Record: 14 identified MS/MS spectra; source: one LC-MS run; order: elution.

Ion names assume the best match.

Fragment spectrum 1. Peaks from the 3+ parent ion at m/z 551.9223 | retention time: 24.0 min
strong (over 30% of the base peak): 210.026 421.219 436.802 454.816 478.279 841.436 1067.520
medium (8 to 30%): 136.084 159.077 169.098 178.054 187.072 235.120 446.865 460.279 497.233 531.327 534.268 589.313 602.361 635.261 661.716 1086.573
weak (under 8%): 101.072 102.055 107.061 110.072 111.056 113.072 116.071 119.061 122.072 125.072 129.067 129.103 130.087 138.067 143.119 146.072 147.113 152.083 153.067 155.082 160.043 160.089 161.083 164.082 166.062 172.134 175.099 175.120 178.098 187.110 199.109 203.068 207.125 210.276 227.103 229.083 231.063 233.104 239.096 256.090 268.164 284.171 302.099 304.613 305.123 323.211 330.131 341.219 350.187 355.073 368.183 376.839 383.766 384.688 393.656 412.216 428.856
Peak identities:
m/z 102.06: imm(E)
m/z 110.07: imm(H)
m/z 129.10: y1-H2O
m/z 130.09: y1-NH3
m/z 147.11: y1
m/z 159.08: a2
m/z 169.10: internal-AP
m/z 187.07: b2
m/z 199.11: internal-PE-CO
m/z 203.07: internal-DD-CO
m/z 207.13: internal-PH-CO
m/z 227.10: internal-PE
m/z 231.06: internal-DD
m/z 235.12: internal-PH
m/z 268.16: internal-VAP
m/z 284.17: y2
m/z 302.10: b3
m/z 330.13: internal-DDV
m/z 412.22: y7-H2O 2+
m/z 421.22: y7 2+
m/z 478.28: y4
m/z 534.27: y9 2+
m/z 589.31: y5-H2O
m/z 841.44: y7
m/z 1067.52: y9
Proposed sequence: DADDVAPEPHEPPHK [0.99]
Elemental formula: C71H104N20O26; Cleavages seen: 7 of 14

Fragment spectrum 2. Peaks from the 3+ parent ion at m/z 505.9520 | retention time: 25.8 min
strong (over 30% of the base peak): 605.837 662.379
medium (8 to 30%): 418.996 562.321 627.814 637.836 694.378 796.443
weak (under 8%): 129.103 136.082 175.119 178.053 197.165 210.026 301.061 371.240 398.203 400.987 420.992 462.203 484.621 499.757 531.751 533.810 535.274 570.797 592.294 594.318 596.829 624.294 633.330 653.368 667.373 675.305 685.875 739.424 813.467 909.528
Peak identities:
m/z 175.12: y1
m/z 371.24: y3
m/z 484.62: p-CH4SO 3+
m/z 562.32: y12-CH4SO 2+
m/z 594.32: y12 2+
m/z 605.84: y13-CH4SO 2+
m/z 637.84: y13 2+
m/z 662.38: y14-CH4SO 2+
m/z 694.38: y14 2+
m/z 739.42: y7-NH3
m/z 796.44: y8-NH3
m/z 813.47: y8
m/z 909.53: y9-NH3
Proposed sequence: KLSGGM[+15.9949]LGGATRPVR [0.90]
Elemental formula: C63H114N22O19S; Cleavages seen: 6 of 14

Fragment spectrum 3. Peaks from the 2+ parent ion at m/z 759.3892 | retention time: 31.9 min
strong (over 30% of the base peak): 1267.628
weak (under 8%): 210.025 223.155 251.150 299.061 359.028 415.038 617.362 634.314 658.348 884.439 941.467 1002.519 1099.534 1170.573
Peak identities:
m/z 223.16: a2
m/z 251.15: b2
m/z 634.31: y13 2+
m/z 658.35: y6
m/z 884.44: y8
m/z 941.47: y9
m/z 1099.53: y11
m/z 1170.57: y12
m/z 1267.63: y13
Proposed sequence: HLPAGTGPESAPVER [0.90]
Elemental formula: C65H104N20O22; Cleavages seen: 6 of 14

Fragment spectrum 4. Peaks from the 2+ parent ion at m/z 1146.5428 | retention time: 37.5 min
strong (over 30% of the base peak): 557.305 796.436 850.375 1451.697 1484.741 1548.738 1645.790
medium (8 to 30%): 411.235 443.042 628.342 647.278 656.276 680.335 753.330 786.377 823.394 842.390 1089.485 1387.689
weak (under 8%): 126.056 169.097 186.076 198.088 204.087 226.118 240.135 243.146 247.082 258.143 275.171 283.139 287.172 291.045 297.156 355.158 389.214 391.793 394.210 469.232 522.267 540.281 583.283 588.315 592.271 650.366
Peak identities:
m/z 169.10: internal-PA
m/z 198.09: b3-H2O
m/z 226.12: internal-PQ
m/z 240.14: internal-PAA
m/z 243.15: internal-NK
m/z 258.14: y2-NH3
m/z 275.17: y2
m/z 283.14: internal-PAN
m/z 297.16: b4-H2O
m/z 355.16: internal-DPAA
m/z 389.21: y3
m/z 394.21: internal-PPQA
m/z 411.24: internal-PANK
m/z 522.27: internal-PAAPAN
m/z 540.28: y5-NH3
m/z 557.31: y5
m/z 583.28: b8-CH4SO
m/z 588.32: internal-PPPPQA
m/z 628.34: y6
m/z 647.28: b8
m/z 680.34: b9-CH4SO
m/z 796.44: y8
m/z 823.39: y16 2+
m/z 1387.69: y14-CH4SO
m/z 1451.70: y14
m/z 1484.74: y15-CH4SO
m/z 1548.74: y15
m/z 1645.79: y16
Proposed sequence: GSAVAM[+15.9949]GGPPPPQAM[+15.9949]DPAAPANKQ [0.90]
Elemental formula: C96H154N28O33S2; Cleavages seen: 8 of 23

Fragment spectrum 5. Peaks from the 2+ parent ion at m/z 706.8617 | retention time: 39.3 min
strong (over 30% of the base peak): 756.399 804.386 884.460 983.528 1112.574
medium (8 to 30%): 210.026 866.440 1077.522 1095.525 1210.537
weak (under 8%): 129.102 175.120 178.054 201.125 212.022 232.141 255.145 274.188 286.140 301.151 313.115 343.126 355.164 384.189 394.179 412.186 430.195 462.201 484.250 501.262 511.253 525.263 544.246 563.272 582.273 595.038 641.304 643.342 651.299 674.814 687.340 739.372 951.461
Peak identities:
m/z 175.12: y1
m/z 232.14: y2
m/z 286.14: internal-GVE
m/z 301.15: b4
m/z 355.16: internal-QPE
m/z 412.19: b5-H2O
m/z 430.20: b5
m/z 511.25: b6-H2O
m/z 739.37: y7-NH3
m/z 756.40: y7
m/z 866.44: y8-H2O
m/z 884.46: y8
m/z 983.53: y9
m/z 1112.57: y10
Proposed sequence: GSGVEVQPEQAVGR [0.90]
Elemental formula: C58H97N19O22; Cleavages seen: 6 of 13

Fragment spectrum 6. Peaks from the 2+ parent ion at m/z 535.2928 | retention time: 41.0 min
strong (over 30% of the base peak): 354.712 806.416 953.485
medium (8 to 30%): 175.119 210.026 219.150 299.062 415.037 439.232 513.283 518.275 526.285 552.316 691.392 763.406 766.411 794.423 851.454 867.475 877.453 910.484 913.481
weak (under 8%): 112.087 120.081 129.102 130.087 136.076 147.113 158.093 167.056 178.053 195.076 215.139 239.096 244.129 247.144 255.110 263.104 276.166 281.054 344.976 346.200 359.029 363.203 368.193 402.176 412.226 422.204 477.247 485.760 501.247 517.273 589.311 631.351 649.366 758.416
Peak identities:
m/z 112.09: imm(R-NH3)
m/z 120.08: imm(F)
m/z 136.08: imm(Y)
m/z 158.09: y1-NH3
m/z 175.12: y1
m/z 219.15: a2
m/z 247.14: b2
m/z 263.10: internal-FD
m/z 276.17: y2
m/z 346.20: y5-NH3 2+
m/z 354.71: y5 2+
m/z 412.23: y6 2+
m/z 422.20: y3-NH3
m/z 439.23: y3
m/z 477.25: y7-NH3 2+
m/z 485.76: y7 2+
m/z 501.25: b4-NH3
m/z 518.28: b4
m/z 526.29: p-H2O 2+
m/z 552.32: y4
m/z 631.35: b5
m/z 691.39: y5-NH3
m/z 794.42: b6
m/z 806.42: y6-NH3
m/z 877.45: b7-H2O
m/z 953.49: y7-NH3
Proposed sequence: VFDRIYTR [0.99]
Elemental formula: C49H76N14O13; Cleavages seen: 7 of 7

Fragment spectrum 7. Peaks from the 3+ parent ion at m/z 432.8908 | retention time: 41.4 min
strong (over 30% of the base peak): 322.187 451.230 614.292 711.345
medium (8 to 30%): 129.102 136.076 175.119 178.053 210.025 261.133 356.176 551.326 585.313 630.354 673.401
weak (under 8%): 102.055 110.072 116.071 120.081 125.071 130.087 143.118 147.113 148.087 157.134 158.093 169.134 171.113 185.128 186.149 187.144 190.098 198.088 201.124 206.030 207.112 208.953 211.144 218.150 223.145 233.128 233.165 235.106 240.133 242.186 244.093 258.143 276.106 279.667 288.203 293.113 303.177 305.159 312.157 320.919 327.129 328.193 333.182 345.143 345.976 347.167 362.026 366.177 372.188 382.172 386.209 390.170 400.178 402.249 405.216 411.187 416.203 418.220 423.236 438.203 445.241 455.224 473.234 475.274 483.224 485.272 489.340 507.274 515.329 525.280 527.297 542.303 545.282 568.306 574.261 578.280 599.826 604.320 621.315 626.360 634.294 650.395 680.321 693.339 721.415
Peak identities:
m/z 102.06: imm(E)
m/z 120.08: imm(F)
m/z 136.08: imm(Y)
m/z 158.09: y1-NH3
m/z 175.12: y1
m/z 242.19: b2
m/z 244.09: internal-QD
m/z 293.11: internal-YE
m/z 305.16: y2-NH3
m/z 322.19: y2
m/z 327.13: internal-QDT-H2O
m/z 333.18: b6-H2O 2+
m/z 345.14: internal-QDT
m/z 356.18: y5 2+
m/z 372.19: internal-KQD
m/z 451.23: y3
m/z 473.23: internal-KQDT
m/z 485.27: b4
m/z 568.31: b5-H2O
m/z 614.29: y4
m/z 693.34: y5-H2O
m/z 711.35: y5
Proposed sequence: LKQDTPYEFR [0.99]
Elemental formula: C59H89N15O18; Cleavages seen: 7 of 9

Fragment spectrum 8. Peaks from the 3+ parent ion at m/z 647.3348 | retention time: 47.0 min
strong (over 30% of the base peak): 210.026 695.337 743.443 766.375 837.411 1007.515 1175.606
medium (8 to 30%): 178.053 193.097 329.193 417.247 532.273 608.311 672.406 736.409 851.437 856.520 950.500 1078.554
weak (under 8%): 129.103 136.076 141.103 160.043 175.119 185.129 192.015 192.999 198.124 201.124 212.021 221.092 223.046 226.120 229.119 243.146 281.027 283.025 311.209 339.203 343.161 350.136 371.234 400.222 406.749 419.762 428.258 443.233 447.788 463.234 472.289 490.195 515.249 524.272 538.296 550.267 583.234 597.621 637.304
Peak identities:
m/z 136.08: imm(Y)
m/z 175.12: y1
m/z 185.13: internal-IA
m/z 193.10: a2
m/z 201.12: internal-DL-CO
m/z 221.09: b2
m/z 226.12: internal-PAG
m/z 229.12: internal-DL
m/z 243.15: internal-NK
m/z 339.20: internal-PAGI
m/z 350.14: internal-AYD
m/z 400.22: y3-NH3
m/z 417.25: y3
m/z 463.23: b4
m/z 515.25: y4-NH3
m/z 532.27: y4
m/z 550.27: b5
m/z 695.34: y5
m/z 766.38: y6
m/z 837.41: y7
m/z 950.50: y8
m/z 1007.52: y9
m/z 1078.55: y10
m/z 1175.61: y11
Proposed sequence: GYNKSSKPAGIAAYDLER [0.99]
Elemental formula: C85H134N24O28; Cleavages seen: 13 of 17

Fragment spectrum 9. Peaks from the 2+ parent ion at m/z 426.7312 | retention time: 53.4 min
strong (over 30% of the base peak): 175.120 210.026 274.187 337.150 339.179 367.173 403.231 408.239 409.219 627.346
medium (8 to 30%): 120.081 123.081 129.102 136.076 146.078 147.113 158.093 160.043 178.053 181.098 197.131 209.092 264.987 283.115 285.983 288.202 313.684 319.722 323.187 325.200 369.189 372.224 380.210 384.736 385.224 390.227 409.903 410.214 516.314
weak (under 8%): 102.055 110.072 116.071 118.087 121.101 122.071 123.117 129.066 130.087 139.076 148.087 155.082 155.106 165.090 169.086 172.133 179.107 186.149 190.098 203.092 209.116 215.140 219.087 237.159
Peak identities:
m/z 102.06: imm(E)
m/z 158.09: y1-NH3
m/z 175.12: y1
m/z 181.10: a2
m/z 209.09: b2
m/z 274.19: y2
m/z 313.68: y5-H2O 2+
m/z 337.15: b3
m/z 403.23: y3
m/z 516.31: y4
m/z 627.35: y5-NH3
Proposed sequence: [-17.0265]-QPQIEVR [0.99]
Elemental formula: C37H61N11O12; Cleavages seen: 5 of 6

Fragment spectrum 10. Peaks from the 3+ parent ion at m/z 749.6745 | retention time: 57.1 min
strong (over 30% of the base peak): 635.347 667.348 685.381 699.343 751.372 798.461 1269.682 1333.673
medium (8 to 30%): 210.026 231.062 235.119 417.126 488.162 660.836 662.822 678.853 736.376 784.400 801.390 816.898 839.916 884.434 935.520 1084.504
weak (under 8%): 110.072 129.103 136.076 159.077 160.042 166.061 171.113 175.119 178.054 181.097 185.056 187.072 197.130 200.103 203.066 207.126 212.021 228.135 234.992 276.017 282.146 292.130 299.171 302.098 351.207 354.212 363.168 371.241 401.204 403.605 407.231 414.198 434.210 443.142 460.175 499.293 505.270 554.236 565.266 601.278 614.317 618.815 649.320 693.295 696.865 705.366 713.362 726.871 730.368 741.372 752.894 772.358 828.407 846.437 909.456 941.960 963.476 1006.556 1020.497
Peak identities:
m/z 110.07: imm(H)
m/z 175.12: y1
m/z 203.07: a2
m/z 231.06: b2
m/z 302.10: b3
m/z 354.21: y3-NH3
m/z 371.24: y3
m/z 417.13: b4
m/z 488.16: b5
m/z 499.29: y4
m/z 667.35: y11-CH4SO 2+
m/z 685.38: y5
m/z 699.34: y11 2+
m/z 798.46: y6
m/z 935.52: y7
m/z 1006.56: y8
Proposed sequence: DDADAQPHPM[+15.9949]M[+15.9949]AHLWQPVR [0.99]
Elemental formula: C96H143N29O30S2; Cleavages seen: 12 of 18

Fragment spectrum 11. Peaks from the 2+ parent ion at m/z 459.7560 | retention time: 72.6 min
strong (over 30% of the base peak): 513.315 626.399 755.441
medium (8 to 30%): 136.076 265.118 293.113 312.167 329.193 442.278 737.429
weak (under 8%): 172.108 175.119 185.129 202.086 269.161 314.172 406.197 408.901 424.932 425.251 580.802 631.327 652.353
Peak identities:
m/z 136.08: imm(Y)
m/z 175.12: y1
m/z 185.13: internal-LA
m/z 265.12: a2
m/z 293.11: b2
m/z 312.17: y3-NH3
m/z 314.17: internal-ELA
m/z 329.19: y3
m/z 406.20: b3
m/z 425.25: y4-NH3
m/z 442.28: y4
m/z 513.32: y5
m/z 626.40: y6
m/z 737.43: y7-H2O
m/z 755.44: y7
Proposed sequence: YELALPGR [0.99]
Elemental formula: C42H67N11O12; Cleavages seen: 6 of 7

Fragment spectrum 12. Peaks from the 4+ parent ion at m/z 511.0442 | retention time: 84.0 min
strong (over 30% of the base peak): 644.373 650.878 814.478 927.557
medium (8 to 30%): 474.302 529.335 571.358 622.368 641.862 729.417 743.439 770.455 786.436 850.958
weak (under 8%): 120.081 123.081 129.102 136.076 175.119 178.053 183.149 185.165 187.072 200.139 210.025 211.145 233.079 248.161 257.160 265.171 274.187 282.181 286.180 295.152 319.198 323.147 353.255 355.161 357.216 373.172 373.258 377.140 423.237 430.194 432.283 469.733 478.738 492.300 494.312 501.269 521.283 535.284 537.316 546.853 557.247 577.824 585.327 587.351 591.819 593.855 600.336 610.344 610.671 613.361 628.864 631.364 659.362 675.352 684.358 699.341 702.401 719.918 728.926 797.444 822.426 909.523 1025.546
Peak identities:
m/z 120.08: imm(F)
m/z 175.12: y1
m/z 185.17: a2
m/z 257.16: y2-NH3
m/z 274.19: y2
m/z 286.18: y5 2+
m/z 355.16: internal-KED-H2O
m/z 357.22: y7 2+
m/z 373.17: internal-KED
m/z 373.26: y3
m/z 430.19: internal-KEDG
m/z 474.30: y4
m/z 537.32: y10 2+
m/z 571.36: y5
m/z 585.33: b5
m/z 593.86: y11 2+
m/z 610.34: y18 3+
m/z 613.36: y12-H2O 2+
m/z 622.37: y12 2+
m/z 650.88: y13 2+
m/z 719.92: y15-H2O 2+
m/z 728.93: y15 2+
m/z 770.46: y8
m/z 786.44: y16 2+
m/z 850.96: y17 2+
m/z 909.52: y9-NH3
Proposed sequence: IVKEDGVGGLFRGAAPTVVR [0.99]
Elemental formula: C91H153N27O26; Cleavages seen: 15 of 19

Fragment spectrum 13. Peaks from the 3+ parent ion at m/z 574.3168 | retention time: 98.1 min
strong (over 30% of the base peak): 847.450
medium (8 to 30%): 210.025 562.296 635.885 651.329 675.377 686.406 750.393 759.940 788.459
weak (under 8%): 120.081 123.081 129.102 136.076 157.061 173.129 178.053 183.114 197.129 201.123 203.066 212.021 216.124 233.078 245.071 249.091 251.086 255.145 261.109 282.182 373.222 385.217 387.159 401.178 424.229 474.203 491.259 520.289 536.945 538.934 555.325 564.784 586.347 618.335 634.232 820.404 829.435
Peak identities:
m/z 120.08: imm(F)
m/z 203.07: b2
m/z 491.26: y4
m/z 562.30: y5
m/z 586.35: y10 2+
m/z 635.89: y11 2+
m/z 675.38: y6
m/z 686.41: y12 2+
m/z 759.94: y13 2+
m/z 788.46: y7
m/z 820.40: b7
Proposed sequence: SDFTVNRILIATTNR [0.99]
Elemental formula: C74H125N23O24; Cleavages seen: 9 of 14

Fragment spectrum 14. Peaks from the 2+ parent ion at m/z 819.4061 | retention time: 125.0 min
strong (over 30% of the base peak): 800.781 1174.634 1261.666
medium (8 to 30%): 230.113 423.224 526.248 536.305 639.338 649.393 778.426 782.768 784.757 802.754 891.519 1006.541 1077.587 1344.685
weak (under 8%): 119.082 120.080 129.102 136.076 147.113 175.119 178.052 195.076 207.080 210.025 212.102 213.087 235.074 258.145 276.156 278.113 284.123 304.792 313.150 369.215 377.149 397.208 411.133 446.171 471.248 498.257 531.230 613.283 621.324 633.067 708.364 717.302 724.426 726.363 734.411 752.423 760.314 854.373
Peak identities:
m/z 120.08: imm(F)
m/z 129.10: y1-H2O
m/z 147.11: y1
m/z 207.08: internal-M[+15.9949]S-CO
m/z 212.10: b2-H2O
m/z 213.09: b2-NH3
m/z 230.11: b2
m/z 235.07: internal-M[+15.9949]S
m/z 258.15: y2-H2O
m/z 276.16: y2
m/z 284.12: internal-PAD
m/z 313.15: b3-CH4SO
m/z 377.15: b3
m/z 397.21: internal-PADL
m/z 423.22: y3
m/z 446.17: b4-H2O
m/z 471.25: internal-DLEL
m/z 526.25: internal-PADLE
m/z 536.31: y4
m/z 639.34: internal-PADLEL
m/z 649.39: y5
m/z 891.52: y7
m/z 1006.54: y8
m/z 1077.59: y9
m/z 1174.63: y10
m/z 1261.67: y11
Proposed sequence: TQM[+15.9949]SPADLELLFEK [0.99]
Elemental formula: C72H116N16O25S; Cleavages seen: 11 of 13

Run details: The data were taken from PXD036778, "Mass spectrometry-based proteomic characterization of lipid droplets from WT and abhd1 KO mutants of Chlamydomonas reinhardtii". This sample is of Chlamydomonas reinhardtii origin. Conditions of this sample: material: isolated lipid droplets; treatment: nitrogen starvation; genotype: wild type. Proteolytic enzyme: trypsin. MS instrument: Q Exactive HF.